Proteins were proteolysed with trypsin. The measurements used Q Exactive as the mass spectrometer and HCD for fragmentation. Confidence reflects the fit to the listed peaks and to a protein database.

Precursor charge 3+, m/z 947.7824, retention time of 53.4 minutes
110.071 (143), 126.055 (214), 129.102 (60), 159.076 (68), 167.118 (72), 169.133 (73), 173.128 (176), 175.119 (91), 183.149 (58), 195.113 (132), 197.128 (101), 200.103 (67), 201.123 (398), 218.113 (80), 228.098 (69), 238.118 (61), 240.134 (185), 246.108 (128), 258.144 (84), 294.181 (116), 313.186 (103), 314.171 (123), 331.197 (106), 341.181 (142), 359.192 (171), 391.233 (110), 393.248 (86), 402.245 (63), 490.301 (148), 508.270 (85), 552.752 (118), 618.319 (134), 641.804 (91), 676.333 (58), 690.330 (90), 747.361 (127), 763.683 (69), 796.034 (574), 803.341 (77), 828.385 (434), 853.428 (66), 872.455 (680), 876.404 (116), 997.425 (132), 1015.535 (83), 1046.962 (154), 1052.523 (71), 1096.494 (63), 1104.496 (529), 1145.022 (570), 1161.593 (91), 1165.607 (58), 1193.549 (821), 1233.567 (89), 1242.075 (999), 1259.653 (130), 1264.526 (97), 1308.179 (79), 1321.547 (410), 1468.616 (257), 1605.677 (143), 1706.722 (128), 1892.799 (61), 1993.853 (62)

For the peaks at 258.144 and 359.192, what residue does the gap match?
The gap comes to 101.048. The residue that fits is threonine (T), residue mass 101.048.

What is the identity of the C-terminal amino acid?
Arginine, R.

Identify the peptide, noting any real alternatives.
ISGTPPPVVTWTHFGC[Carbamidomethyl]PMEESENLR
How sure: secure, 99%

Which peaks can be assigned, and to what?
{"110.07": "imm H", "159.08": "int(GT)", "167.12": "int(PP-CO)", "169.13": "int(PV-CO)", "173.13": "a2", "175.12": "y1", "195.11": "int(PP)", "197.13": "int(PV)", "201.12": "b2", "228.10": "int(SGT-H2O)", "240.13": "b3-H2O", "246.11": "int(SGT)", "258.14": "b3", "294.18": "int(PPV)", "331.20": "a4", "341.18": "b4-H2O", "359.19": "b4", "391.23": "int(PPPV)", "393.25": "int(PPVV)", "402.25": "y3", "490.30": "int(PPPVV)", "552.75": "y9 2+", "618.32": "y5", "747.36": "y6", "803.34": "y13 2+", "876.40": "y7", "997.43": "y16 2+", "1046.96": "y17 2+", "1096.49": "y18 2+", "1104.50": "y9", "1145.02": "y19 2+", "1193.55": "y20 2+", "1233.57": "y21-NH3 2+", "1242.08": "y21 2+", "1264.53": "y10", "1321.55": "y11", "1468.62": "y12", "1605.68": "y13", "1706.72": "y14", "1892.80": "y15", "1993.85": "y16"}

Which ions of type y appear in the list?
y1, y3, y5, y6, y7, y9, y10, y11, y12, y13, y14, y15, y16, y17, y18, y19, y20 and y21.

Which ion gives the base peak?
Assignment for m/z 1242.075: y21 2+, i.e. the last 21 residues (PPPVVTWTHFGCPMEESENLR), charge 2+.